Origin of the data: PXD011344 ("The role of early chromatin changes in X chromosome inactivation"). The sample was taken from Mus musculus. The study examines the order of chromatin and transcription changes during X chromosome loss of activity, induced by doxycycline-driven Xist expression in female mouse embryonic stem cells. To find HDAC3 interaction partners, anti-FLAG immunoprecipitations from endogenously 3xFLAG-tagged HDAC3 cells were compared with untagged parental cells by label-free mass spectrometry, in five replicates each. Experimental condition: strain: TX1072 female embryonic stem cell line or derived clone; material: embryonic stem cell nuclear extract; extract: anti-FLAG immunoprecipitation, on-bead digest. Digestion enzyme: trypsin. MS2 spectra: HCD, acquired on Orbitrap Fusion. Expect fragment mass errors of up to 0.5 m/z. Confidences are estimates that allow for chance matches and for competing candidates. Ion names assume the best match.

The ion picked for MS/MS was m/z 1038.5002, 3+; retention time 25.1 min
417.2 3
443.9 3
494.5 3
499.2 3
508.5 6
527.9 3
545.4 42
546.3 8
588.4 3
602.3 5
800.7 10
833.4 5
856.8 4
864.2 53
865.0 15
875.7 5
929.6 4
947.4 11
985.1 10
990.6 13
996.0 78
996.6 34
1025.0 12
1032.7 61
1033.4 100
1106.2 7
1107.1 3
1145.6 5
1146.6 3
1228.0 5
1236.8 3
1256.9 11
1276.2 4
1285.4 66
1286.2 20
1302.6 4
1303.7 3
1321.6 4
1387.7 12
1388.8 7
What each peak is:
545.4  y4
1145.6  y9
1387.7  y11
1256.9  y20++
602.3  b5
443.9  b7++
508.5  b8++
864.2  b14++
985.1  b16++
1285.4  b21++
1276.2  b21-H2O++
546.3  y4 iso1
1146.6  y9 iso1
1388.8  y11 iso1
Candidate peptides: {"STQREQREPHSFQDLEIENEDLREK": "high, 90%"}
Molecular formula: C129H205N41O49
Theoretical neutral mass: 3112.4810 Da
Precursor error: -0.7 ppm
Share of listed intensity explained: 36%
Cleavages seen: 6 of 24
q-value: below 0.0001
Protein match: Uveal autoantigen with coiled-coil domains and ankyrin repeats (Uaca, Q8CGB3)
Precursor neutral mass: 3112.479 Da
Stretches of unproven order: S1-E5, Q6-R7, P9-D14, L15-E16, I17-D21, L22-K25